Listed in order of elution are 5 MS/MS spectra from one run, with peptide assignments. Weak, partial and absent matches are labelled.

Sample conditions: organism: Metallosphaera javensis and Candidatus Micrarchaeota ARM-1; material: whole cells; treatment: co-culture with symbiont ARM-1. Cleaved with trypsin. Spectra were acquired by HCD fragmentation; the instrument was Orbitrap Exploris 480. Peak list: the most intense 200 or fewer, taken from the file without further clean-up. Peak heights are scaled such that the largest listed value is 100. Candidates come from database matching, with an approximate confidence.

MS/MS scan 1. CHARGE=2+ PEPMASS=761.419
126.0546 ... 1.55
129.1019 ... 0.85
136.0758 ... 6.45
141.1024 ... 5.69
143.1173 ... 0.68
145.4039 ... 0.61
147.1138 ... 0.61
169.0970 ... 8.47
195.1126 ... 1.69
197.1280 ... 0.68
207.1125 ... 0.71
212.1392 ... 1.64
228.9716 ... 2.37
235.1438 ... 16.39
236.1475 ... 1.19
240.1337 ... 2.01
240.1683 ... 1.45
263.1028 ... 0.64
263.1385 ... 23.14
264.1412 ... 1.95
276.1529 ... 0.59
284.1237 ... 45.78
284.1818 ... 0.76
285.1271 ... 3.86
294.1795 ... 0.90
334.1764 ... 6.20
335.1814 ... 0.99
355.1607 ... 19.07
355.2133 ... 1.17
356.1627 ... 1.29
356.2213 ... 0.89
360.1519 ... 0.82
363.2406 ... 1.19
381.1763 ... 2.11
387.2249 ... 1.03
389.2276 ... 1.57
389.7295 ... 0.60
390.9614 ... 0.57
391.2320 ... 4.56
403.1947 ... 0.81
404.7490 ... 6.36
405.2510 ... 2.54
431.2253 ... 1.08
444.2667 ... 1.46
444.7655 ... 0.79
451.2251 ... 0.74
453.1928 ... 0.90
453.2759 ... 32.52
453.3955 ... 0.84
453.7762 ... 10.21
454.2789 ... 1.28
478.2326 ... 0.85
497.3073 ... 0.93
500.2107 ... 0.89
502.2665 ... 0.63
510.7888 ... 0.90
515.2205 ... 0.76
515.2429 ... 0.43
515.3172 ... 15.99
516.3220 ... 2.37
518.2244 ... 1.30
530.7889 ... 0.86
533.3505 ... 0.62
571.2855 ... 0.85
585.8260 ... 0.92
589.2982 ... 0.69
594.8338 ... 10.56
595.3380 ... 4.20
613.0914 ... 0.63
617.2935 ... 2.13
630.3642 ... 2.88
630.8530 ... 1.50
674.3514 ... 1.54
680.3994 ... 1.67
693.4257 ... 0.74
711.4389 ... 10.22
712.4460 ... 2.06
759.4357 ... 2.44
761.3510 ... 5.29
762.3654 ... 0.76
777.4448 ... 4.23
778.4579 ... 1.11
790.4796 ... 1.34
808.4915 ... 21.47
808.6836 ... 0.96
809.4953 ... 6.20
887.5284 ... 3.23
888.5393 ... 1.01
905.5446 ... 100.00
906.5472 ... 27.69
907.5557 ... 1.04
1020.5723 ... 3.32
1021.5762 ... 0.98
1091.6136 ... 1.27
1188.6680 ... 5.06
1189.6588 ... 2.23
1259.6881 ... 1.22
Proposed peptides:
  VYAPADPPPVPK(me)EK [60%]
  VYAPADPPPVPKE(me)K [20%]
  VYAPADPPPVPKEK(me) [5%]
  other [15%]
Neutral mass: 1520.823 Da
Peak labels (best match): 129.1019 -> y1-H2O; 136.0758 -> imm Y; 141.1024 -> AP-CO internal; 147.1138 -> y1; 169.0970 -> AP internal; 195.1126 -> PP internal; 197.1280 -> PV internal; 235.1438 -> a2; 236.1475 -> a2 isotope; 240.1337 -> APA internal; 240.1683 -> PK(me) internal; 263.1385 -> b2; 264.1412 -> b2 isotope; 276.1529 -> y2; 284.1237 -> PAD internal; 285.1271 -> PAD internal isotope; 294.1795 -> PPV internal; 334.1764 -> b3; 335.1814 -> b3 isotope; 355.1607 -> APAD internal; 356.1627 -> APAD internal isotope; 381.1763 -> PADP internal; 391.2320 -> PPPV internal; 403.1947 -> YAPA internal; 404.7490 -> y7 2+; 405.2510 -> y7 2+ isotope; 431.2253 -> b4; 444.2667 -> y8-H2O 2+; 444.7655 -> y8-H2O 2+ isotope; 453.2759 -> y8 2+; 453.7762 -> y8 2+ isotope; 454.2789 -> y8 2+ 2nd isotope; 478.2326 -> PADPP internal; 497.3073 -> y4-H2O; 502.2665 -> b5; 510.7888 -> y9 2+; 515.3172 -> y4; 516.3220 -> y4 isotope; 585.8260 -> y11-H2O 2+; 589.2982 -> a6; 594.8338 -> y11 2+; 595.3380 -> y11 2+ isotope; 617.2935 -> b6; 693.4257 -> y6-H2O; 711.4389 -> y6; 712.4460 -> y6 isotope; 790.4796 -> y7-H2O; 808.4915 -> y7; 809.4953 -> y7 isotope; 887.5284 -> y8-H2O; 888.5393 -> y8-H2O isotope; 905.5446 -> y8; 906.5472 -> y8 isotope; 907.5557 -> y8 2nd isotope; 1020.5723 -> y9; 1021.5762 -> y9 isotope; 1091.6136 -> y10; 1188.6680 -> y11; 1259.6881 -> y12

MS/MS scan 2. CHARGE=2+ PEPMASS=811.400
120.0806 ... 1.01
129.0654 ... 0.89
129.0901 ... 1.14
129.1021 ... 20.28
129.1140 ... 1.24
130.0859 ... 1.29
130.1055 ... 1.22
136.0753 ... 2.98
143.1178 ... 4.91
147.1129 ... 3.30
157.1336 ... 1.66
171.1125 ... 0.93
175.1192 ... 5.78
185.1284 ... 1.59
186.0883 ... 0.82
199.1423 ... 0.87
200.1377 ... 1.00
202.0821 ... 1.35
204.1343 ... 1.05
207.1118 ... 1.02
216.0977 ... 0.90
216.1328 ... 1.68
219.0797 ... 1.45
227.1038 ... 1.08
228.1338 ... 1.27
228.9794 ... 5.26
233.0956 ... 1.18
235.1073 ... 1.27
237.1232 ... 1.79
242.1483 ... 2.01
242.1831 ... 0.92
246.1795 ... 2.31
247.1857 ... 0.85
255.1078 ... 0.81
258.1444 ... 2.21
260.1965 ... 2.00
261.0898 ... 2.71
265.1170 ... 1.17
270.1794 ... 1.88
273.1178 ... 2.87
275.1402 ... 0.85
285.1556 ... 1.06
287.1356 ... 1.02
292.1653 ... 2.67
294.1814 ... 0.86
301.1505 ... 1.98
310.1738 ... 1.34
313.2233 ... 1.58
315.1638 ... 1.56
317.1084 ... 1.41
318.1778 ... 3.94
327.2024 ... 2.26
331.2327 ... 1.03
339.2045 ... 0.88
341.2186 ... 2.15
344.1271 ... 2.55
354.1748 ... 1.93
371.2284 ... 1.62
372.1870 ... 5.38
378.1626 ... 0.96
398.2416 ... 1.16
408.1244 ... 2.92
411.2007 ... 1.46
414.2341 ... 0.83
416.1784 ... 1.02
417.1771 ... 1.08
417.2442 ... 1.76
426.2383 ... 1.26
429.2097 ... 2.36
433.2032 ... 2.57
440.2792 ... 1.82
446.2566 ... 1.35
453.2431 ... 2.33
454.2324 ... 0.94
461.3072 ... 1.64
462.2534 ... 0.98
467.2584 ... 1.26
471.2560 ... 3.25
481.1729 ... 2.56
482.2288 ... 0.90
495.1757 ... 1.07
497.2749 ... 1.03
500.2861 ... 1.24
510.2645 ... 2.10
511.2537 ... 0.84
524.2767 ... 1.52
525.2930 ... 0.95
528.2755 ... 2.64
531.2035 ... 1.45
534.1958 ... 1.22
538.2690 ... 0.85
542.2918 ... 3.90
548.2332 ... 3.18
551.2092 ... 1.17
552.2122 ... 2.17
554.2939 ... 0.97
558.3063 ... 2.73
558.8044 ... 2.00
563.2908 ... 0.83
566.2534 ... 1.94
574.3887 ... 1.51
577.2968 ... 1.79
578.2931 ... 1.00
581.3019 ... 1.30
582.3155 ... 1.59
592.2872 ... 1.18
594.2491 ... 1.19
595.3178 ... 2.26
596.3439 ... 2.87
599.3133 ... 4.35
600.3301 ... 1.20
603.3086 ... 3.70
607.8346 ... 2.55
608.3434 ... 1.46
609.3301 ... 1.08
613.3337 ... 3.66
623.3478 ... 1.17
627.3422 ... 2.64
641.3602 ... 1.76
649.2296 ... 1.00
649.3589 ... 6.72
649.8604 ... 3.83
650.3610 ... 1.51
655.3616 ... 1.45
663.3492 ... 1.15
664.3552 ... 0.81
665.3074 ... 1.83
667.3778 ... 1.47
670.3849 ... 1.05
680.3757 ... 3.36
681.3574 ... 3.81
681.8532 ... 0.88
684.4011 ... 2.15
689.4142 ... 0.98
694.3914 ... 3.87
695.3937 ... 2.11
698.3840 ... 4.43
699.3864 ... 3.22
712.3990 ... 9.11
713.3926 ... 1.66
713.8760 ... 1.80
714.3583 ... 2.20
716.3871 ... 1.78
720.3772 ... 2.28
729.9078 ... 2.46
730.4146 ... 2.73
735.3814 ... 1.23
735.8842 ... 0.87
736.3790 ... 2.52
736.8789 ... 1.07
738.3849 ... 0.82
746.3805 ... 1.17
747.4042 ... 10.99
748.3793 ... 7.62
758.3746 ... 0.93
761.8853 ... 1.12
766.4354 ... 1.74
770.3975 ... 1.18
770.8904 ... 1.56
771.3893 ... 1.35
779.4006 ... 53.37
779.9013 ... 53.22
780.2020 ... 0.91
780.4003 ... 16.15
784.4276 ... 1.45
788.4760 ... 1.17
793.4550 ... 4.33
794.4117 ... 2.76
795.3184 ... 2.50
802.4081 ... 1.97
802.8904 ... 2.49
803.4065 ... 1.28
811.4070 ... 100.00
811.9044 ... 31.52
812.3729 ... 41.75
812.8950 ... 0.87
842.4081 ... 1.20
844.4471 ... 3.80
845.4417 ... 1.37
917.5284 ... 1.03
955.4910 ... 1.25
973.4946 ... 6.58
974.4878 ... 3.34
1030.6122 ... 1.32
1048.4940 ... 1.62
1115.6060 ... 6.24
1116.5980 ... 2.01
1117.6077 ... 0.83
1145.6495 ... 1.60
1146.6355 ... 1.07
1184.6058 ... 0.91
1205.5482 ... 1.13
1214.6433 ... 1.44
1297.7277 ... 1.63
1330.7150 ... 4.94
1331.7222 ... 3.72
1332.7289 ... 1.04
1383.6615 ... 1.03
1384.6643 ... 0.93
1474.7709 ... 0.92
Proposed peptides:
  MEM(ox)VK(me)EQIGELER [90%]
PTMs: oxidation on M3 and methylation on K5; Molecular formula: C67H116N18O24S2; Share of listed intensity explained: 29%; Neutral mass: 1620.785 Da
Peak labels: 129.1140 -> imm R; 175.1192 -> y1; 233.0956 -> a2; 261.0898 -> b2; 287.1356 -> y2-NH3; 344.1271 -> b3-CH4SO; 408.1244 -> b3; 417.2442 -> y3; 528.2755 -> y4-H2O; 558.3063 -> y9 2+; 558.8044 -> y9 2+ isotope; 603.3086 -> y5; 607.8346 -> y10 2+; 649.3589 -> y11-CH4SO 2+; 649.8604 -> y11-CH4SO 2+ isotope; 650.3610 -> y11-CH4SO 2+ 2nd isotope; 681.3574 -> y11 2+; 681.8532 -> y11 2+ isotope; 698.3840 -> y6-H2O; 699.3864 -> y6-H2O isotope; 716.3871 -> y6; 779.4006 -> precursor-CH4SO 2+; 779.9013 -> precursor-CH4SO 2+ isotope; 780.4003 -> precursor-CH4SO 2+ 2nd isotope; 802.8904 -> precursor-NH3 2+; 842.4081 -> b7-CH4SO; 844.4471 -> y7; 955.4910 -> y8-H2O; 973.4946 -> y8; 1115.6060 -> y9; 1205.5482 -> b10

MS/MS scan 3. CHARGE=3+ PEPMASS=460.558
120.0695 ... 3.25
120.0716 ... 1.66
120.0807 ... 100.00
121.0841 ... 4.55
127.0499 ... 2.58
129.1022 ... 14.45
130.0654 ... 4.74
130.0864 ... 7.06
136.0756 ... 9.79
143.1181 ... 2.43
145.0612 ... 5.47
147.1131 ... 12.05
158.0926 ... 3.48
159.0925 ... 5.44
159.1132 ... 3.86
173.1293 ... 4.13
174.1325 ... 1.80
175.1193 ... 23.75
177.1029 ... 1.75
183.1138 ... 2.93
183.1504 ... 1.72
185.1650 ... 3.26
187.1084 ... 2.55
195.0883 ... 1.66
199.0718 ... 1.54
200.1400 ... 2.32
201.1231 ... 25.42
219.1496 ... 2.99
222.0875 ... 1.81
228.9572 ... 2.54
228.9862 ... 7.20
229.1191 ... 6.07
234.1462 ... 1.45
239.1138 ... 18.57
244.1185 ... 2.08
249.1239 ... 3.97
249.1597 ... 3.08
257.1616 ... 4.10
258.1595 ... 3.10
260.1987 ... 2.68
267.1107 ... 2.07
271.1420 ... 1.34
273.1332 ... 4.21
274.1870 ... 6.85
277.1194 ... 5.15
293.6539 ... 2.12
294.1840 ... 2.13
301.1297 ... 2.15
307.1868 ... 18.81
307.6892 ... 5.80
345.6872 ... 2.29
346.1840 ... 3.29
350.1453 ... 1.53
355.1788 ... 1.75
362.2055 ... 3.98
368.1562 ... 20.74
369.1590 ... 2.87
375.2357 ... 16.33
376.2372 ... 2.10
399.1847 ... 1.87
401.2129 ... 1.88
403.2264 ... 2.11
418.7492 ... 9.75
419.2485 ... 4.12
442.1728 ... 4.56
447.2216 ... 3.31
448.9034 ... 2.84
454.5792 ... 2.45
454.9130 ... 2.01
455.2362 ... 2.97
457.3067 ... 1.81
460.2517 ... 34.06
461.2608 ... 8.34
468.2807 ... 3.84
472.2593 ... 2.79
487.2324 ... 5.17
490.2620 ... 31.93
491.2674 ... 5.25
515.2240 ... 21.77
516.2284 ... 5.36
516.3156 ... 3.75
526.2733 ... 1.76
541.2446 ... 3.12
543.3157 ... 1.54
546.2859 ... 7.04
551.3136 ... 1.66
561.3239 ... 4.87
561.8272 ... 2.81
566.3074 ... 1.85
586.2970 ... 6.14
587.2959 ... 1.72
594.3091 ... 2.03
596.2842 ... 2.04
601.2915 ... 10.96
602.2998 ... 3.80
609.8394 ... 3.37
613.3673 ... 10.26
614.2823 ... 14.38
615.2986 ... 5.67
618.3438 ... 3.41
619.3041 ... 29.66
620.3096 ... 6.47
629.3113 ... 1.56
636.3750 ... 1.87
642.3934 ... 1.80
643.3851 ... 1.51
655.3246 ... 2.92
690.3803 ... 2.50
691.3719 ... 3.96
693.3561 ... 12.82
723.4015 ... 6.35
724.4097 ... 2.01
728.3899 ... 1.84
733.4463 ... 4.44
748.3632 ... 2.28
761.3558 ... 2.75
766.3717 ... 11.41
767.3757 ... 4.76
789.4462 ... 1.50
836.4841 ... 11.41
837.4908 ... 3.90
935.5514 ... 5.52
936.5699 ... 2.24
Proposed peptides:
  THEFVFEDTVR [99%]
PTMs: none; Molecular formula: C62H90N16O20; Share of listed intensity explained: 49%; Neutral mass: 1378.652 Da; Specificity: one end was not made by the enzyme
Peak labels: 120.0807 -> imm F; 121.0841 -> imm F isotope; 158.0926 -> y1-NH3; 173.1293 -> TV-CO internal; 175.1193 -> y1; 183.1138 -> TV-H2O internal; 201.1231 -> TV internal; 239.1138 -> b2; 249.1239 -> EF-CO internal; 257.1616 -> y2-NH3; 267.1107 -> HE internal; 274.1870 -> y2; 277.1194 -> EF internal; 350.1453 -> b3-H2O; 368.1562 -> b3; 369.1590 -> b3 isotope; 375.2357 -> y3; 376.2372 -> y3 isotope; 487.2324 -> a4; 490.2620 -> y4; 491.2674 -> y4 isotope; 515.2240 -> b4; 516.2284 -> b4 isotope; 596.2842 -> b5-H2O; 601.2915 -> y5-H2O; 602.2998 -> y5-H2O isotope; 619.3041 -> y5; 620.3096 -> y5 isotope; 748.3632 -> y6-H2O; 761.3558 -> b6; 766.3717 -> y6; 767.3757 -> y6 isotope

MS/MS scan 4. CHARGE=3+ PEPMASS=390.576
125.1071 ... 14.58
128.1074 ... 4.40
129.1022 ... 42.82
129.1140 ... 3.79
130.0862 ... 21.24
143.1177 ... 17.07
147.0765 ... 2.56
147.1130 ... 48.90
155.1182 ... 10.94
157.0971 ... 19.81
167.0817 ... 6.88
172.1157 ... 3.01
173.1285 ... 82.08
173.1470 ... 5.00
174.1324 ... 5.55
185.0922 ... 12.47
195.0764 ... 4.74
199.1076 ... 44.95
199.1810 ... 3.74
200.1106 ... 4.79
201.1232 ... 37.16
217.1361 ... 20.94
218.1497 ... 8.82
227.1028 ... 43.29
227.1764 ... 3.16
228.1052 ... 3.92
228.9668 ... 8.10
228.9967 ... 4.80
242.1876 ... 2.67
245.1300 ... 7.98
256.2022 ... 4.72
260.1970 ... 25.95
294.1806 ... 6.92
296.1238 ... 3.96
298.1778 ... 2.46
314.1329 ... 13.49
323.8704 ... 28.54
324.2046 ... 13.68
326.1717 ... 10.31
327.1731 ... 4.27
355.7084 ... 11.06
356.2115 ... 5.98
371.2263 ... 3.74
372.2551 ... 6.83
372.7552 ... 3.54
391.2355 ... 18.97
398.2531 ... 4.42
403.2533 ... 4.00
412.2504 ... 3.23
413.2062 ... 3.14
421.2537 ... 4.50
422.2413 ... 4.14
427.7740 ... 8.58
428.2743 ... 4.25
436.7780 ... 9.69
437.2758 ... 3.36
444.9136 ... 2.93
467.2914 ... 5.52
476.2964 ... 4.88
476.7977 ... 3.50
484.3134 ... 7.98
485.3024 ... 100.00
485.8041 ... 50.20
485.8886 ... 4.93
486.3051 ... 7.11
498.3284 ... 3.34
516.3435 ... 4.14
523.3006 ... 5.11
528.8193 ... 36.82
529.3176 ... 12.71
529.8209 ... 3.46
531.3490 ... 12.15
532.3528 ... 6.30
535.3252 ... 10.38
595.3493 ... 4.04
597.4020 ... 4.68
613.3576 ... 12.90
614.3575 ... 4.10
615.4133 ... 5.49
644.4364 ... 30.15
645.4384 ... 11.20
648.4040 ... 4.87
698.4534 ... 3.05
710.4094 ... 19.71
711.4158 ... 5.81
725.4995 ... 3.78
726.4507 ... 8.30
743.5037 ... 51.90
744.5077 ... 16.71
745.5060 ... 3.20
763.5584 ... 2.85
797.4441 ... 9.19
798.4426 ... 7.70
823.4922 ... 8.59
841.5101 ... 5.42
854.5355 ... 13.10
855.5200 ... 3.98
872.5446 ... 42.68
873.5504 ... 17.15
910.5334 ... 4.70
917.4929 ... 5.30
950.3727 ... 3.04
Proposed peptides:
  LSPEVLK(me)ELK [60%]
  LSPEVLKE(me)LK [30%]
Neutral mass: 1168.706 Da
Peak labels (best match): 129.1022 -> y1-H2O; 130.0862 -> y1-NH3; 147.1130 -> y1; 157.0971 -> SP-CO internal; 167.0817 -> SP-H2O internal; 173.1285 -> a2; 174.1324 -> a2 isotope; 185.0922 -> SP internal; 199.1076 -> PE-CO internal; 200.1106 -> PE-CO internal isotope; 201.1232 -> b2; 227.1028 -> PE internal; 228.1052 -> PE internal isotope; 242.1876 -> y2-H2O; 256.2022 -> LK(me) internal; 260.1970 -> y2; 296.1238 -> SPE-H2O internal; 298.1778 -> b3; 314.1329 -> SPE internal; 323.8704 -> y8 3+; 324.2046 -> y8 3+ isotope; 326.1717 -> PEV internal; 327.1731 -> PEV internal isotope; 371.2263 -> y3-H2O; 372.2551 -> y6 2+; 372.7552 -> y6 2+ isotope; 413.2062 -> SPEV internal; 427.7740 -> y7-H2O 2+; 428.2743 -> y7-H2O 2+ isotope; 436.7780 -> y7 2+; 437.2758 -> y7 2+ isotope; 476.2964 -> y8-H2O 2+; 476.7977 -> y8-H2O 2+ isotope; 484.3134 -> EVLK(me) internal; 485.3024 -> y8 2+; 485.8041 -> y8 2+ isotope; 486.3051 -> y8 2+ 2nd isotope; 498.3284 -> LK(me)EL internal; 528.8193 -> y9 2+; 529.3176 -> y9 2+ isotope; 529.8209 -> y9 2+ 2nd isotope; 531.3490 -> y4; 532.3528 -> y4 isotope; 644.4364 -> y5; 645.4384 -> y5 isotope; 710.4094 -> PEVLK(me)E internal; 711.4158 -> PEVLK(me)E internal isotope; 725.4995 -> y6-H2O; 743.5037 -> y6; 744.5077 -> y6 isotope; 745.5060 -> y6 2nd isotope; 854.5355 -> y7-H2O; 855.5200 -> y7-NH3; 872.5446 -> y7; 873.5504 -> y7 isotope; 910.5334 -> b8

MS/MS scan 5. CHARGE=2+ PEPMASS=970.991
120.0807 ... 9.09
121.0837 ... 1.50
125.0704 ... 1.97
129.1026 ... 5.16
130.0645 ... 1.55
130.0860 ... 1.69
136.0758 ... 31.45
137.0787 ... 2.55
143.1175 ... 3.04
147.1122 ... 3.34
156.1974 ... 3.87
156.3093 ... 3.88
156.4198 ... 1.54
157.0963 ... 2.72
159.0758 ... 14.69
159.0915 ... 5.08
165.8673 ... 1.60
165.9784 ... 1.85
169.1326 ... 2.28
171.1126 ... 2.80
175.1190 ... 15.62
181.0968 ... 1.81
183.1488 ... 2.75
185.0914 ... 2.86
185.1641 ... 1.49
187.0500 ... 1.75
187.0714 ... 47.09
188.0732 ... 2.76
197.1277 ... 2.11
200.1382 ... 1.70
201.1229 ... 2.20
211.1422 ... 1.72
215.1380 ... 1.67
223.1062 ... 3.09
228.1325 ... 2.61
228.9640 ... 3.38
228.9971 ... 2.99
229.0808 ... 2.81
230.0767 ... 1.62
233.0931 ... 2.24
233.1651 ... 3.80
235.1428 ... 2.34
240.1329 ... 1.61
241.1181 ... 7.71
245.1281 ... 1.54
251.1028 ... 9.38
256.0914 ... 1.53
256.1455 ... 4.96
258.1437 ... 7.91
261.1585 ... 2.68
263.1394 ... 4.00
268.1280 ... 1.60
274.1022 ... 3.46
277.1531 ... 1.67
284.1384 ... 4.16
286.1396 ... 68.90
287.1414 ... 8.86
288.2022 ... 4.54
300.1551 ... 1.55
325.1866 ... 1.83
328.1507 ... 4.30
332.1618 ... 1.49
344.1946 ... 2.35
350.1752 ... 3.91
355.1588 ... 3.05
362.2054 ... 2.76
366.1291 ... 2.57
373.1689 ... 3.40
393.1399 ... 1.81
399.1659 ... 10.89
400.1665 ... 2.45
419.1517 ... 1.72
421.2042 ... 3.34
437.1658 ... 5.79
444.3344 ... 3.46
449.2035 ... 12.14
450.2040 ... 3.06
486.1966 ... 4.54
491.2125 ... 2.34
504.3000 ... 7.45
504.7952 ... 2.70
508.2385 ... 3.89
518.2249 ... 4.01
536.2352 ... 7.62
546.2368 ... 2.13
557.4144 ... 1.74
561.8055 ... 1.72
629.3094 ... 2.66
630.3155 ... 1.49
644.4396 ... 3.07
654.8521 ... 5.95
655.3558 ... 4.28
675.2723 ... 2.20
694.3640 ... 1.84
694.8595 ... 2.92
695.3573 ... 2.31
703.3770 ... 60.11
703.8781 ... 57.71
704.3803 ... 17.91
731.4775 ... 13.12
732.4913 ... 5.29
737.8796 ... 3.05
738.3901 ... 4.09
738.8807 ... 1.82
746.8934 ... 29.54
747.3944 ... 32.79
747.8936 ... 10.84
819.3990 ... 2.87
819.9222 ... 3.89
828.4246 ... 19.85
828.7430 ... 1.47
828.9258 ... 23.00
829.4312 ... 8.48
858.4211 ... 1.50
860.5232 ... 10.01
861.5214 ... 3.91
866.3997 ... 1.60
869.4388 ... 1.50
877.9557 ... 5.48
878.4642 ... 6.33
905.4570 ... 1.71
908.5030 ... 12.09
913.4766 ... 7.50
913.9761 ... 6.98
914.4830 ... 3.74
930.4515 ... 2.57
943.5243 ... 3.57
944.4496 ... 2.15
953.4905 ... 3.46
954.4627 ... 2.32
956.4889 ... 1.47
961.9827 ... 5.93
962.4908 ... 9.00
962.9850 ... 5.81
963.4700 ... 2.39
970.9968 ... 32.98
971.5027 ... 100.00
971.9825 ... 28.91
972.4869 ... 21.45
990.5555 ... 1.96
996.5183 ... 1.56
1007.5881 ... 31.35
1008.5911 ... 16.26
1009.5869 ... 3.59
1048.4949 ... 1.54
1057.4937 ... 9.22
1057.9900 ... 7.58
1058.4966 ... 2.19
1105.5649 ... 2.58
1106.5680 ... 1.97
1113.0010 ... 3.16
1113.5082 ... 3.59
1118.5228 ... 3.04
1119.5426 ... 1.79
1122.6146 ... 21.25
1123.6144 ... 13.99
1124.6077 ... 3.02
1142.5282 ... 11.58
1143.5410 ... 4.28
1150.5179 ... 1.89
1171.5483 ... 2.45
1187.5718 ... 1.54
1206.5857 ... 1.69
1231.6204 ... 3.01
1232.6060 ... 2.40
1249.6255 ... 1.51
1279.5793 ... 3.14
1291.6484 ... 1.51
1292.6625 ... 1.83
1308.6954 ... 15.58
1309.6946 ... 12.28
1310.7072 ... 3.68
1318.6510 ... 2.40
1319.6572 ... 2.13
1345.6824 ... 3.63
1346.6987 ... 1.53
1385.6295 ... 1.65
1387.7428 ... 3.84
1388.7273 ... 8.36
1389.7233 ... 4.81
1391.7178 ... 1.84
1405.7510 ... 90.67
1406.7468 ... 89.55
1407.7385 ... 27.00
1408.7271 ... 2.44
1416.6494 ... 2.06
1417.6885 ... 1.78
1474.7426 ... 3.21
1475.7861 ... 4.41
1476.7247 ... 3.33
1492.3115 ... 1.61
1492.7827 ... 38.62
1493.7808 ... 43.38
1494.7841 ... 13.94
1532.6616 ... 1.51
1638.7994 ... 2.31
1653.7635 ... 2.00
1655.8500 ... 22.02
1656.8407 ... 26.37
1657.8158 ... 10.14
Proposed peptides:
  DAVYSPWEYESALK(me)LR [55%]
  DAVYSPWE(me)YESALKLR [15%]
  DAVYSPWEYE(me)SALKLR [15%]
Neutral mass: 1939.967 Da
Peak labels (best match): 136.0758 -> imm Y; 137.0787 -> imm Y isotope; 143.1175 -> AV-CO internal; 157.0963 -> SP-CO internal; 159.0758 -> a2; 159.0915 -> imm W; 171.1126 -> AV internal; 175.1190 -> y1; 185.0914 -> SP internal; 187.0714 -> b2; 188.0732 -> b2 isotope; 223.1062 -> YS-CO internal; 233.0931 -> YS-H2O internal; 235.1428 -> VY-CO internal; 251.1028 -> YS internal; 256.1455 -> PW-CO internal; 258.1437 -> a3; 263.1394 -> VY internal; 268.1280 -> b3-H2O; 284.1384 -> PW internal; 286.1396 -> b3; 287.1414 -> b3 isotope; 288.2022 -> y2; 449.2035 -> b4; 450.2040 -> b4 isotope; 508.2385 -> a5; 518.2249 -> b5-H2O; 536.2352 -> b5; 561.8055 -> y9 2+; 654.8521 -> y10 2+; 655.3558 -> y10 2+ isotope; 694.8595 -> y11-NH3 2+; 695.3573 -> y11-NH3 2+ isotope; 703.3770 -> y11 2+; 703.8781 -> y11 2+ isotope; 704.3803 -> y11 2+ 2nd isotope; 746.8934 -> y12 2+; 747.3944 -> y12 2+ isotope; 747.8936 -> y12 2+ 2nd isotope; 828.4246 -> y13 2+; 828.9258 -> y13 2+ isotope; 829.4312 -> y13 2+ 2nd isotope; 869.4388 -> y14-NH3 2+; 877.9557 -> y14 2+; 878.4642 -> y14 2+ isotope; 913.4766 -> y15 2+; 913.9761 -> y15 2+ isotope; 914.4830 -> y15 2+ 2nd isotope; 961.9827 -> precursor-H2O 2+; 962.4908 -> precursor-H2O 2+ isotope; 962.9850 -> precursor-H2O 2+ 2nd isotope; 970.9968 -> precursor 2+; 1122.6146 -> y9; 1123.6144 -> y9 isotope; 1308.6954 -> y10; 1309.6946 -> y10 isotope; 1310.7072 -> y10 2nd isotope; 1387.7428 -> y11-H2O; 1388.7273 -> y11-NH3; 1389.7233 -> y11-NH3 isotope; 1405.7510 -> y11; 1406.7468 -> y11 isotope; 1407.7385 -> y11 2nd isotope; 1492.7827 -> y12; 1493.7808 -> y12 isotope; 1494.7841 -> y12 2nd isotope; 1655.8500 -> y13; 1656.8407 -> y13 isotope